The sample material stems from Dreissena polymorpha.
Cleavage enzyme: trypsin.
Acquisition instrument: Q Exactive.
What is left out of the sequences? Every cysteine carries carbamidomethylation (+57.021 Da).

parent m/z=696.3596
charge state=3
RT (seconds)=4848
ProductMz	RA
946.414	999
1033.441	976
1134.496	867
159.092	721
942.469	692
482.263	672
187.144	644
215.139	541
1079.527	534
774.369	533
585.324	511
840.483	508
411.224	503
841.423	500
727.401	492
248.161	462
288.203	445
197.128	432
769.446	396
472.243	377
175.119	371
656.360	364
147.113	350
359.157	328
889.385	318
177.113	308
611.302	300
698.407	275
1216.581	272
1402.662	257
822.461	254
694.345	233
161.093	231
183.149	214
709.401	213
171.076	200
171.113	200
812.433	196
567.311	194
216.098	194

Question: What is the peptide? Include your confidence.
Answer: LTEQLIAAITSGDYEAYTK
Match confidence: near certain, 99%

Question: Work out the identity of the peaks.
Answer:
147.113	y1
187.144	a2
197.128	b2-H2O
215.139	b2
248.161	y2
359.157	int TEQ
411.224	y3
472.243	b4
482.263	y4
567.311	b5-H2O
585.324	b5
611.302	y5
698.407	b6
769.446	b7
774.369	y6
840.483	b8
946.414	y8
1033.441	y9
1134.496	y10

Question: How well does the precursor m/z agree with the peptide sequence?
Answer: Theory gives m/z 696.3563; the error is then +4.8 ppm.